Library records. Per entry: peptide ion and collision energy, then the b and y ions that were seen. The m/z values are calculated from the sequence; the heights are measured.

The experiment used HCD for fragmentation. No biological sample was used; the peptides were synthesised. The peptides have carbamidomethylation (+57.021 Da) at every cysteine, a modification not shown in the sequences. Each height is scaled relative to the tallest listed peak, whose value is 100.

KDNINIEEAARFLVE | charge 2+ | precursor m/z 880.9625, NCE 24
148.060   3 [y1]
244.129   7 [b2]
247.129   5 [y2]
358.172   4 [b3]
471.256   12 [b4]
507.281   3 [y4]
585.299   5 [b5]
627.826   5 [b11^2]
663.382   7 [y5]
698.383   14 [b6]
701.360   8 [b12^2]
734.420   8 [y6]
757.902   48 [b13^2]
805.457   11 [y7]
807.436   100 [b14^2]
816.915   5 [y14^2]
827.426   7 [b7]
934.499   13 [y8]
956.468   6 [b8]
1027.505   3 [b9]
1063.542   23 [y9]
1098.543   5 [b10]
1176.626   8 [y10]
1254.644   2 [b11]
1290.669   14 [y11]
1403.753   2 [y12]

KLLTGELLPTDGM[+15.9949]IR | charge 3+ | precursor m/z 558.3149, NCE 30
175.119   2 [y1]
242.186   1 [b2]
288.203   2 [y2]
321.695   1 [b6^2]
354.671   1 [y6^2]
355.270   3 [b3]
378.237   2 [b7^2]
403.197   100 [y7^2]
434.779   1 [b8^2]
435.238   1 [y3]
456.318   1 [b4]
459.739   4 [y8^2]
492.260   10 [y4]
513.340   1 [b5]
516.281   1 [y9^2]
607.287   19 [y5]
642.382   27 [b6]
708.334   22 [y6]
716.379   1 [y13^2]
755.466   76 [b7]
772.921   1 [y14^2]
805.387   66 [y7]
868.550   36 [b8]
918.471   1 [y8]

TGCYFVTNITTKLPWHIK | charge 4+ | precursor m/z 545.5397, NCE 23
147.113   5 [y1]
159.076   4 [b2]
319.107   7 [b3]
340.698   3 [y5^2]
412.920   3 [y10^3]
450.935   8 [y11^3]
461.287   2 [y7^2]
482.170   15 [b4]
484.617   26 [y12^3]
511.811   9 [y8^2]
562.335   72 [y9^2]
566.663   4 [y14^3]
618.877   32 [y10^2]
621.017   3 [y15^3]
629.239   47 [b5]
674.361   4 [y16^3]
675.898   56 [y11^2]
680.388   21 [y5]
693.368   9 [y17^3]
726.422   100 [y12^2]
728.307   23 [b6]
775.956   30 [y13^2]
849.490   3 [y14^2]
943.398   8 [b8]

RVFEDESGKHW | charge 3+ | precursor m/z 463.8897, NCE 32
205.097   15 [y1]
256.177   22 [b2]
264.140   4 [y4^2]
307.656   14 [y5^2]
342.156   47 [y2]
372.177   2 [y6^2]
403.245   55 [b3]
429.691   2 [y7^2]
470.251   3 [y3]
527.273   15 [y4]
532.288   40 [b4]
593.286   4 [b10^2]
614.305   30 [y5]
647.315   100 [b5]
743.347   5 [y6]
776.357   18 [b6]
858.374   4 [y7]
863.389   1 [b7]
920.411   3 [b8]
987.417   1 [y8]
1048.506   8 [b9]

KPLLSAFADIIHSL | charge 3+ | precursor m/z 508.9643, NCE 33
110.071   34 [imm H]
132.102   75 [y1]
219.134   11 [y2]
356.193   72 [y3]
469.277   42 [y4]
539.355   12 [b5]
582.361   19 [y5]
610.392   100 [b6]
697.388   69 [y6]
697.396   69 [b13^2]
757.461   54 [b7]
768.425   42 [y7]
828.498   11 [b8]
943.525   10 [b9]

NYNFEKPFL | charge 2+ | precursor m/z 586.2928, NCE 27
132.102   15 [y1]
278.114   67 [b2]
279.170   9 [y2]
376.223   42 [y3]
390.718   2 [y6^2]
392.156   26 [b3]
504.318   30 [y4]
520.745   5 [b8^2]
529.271   4 [y8^2]
539.225   7 [b4]
633.361   30 [y5]
668.267   6 [b5]
780.429   50 [y6]
796.362   2 [b6]
893.415   3 [b7]
894.472   100 [y7]
1040.484   6 [b8]
1057.535   4 [y8]

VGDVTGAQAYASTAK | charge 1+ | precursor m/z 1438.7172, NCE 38
147.113   26 [y1]
157.097   10 [b2]
218.150   39 [y2]
272.124   100 [b3]
319.198   25 [y3]
371.193   16 [b4]
406.230   53 [y4]
472.240   13 [b5]
477.267   45 [y5]
529.262   12 [b6]
600.299   27 [b7]
640.330   35 [y6]
711.367   21 [y7]
728.357   13 [b8]
799.394   10 [b9]
839.426   9 [y8]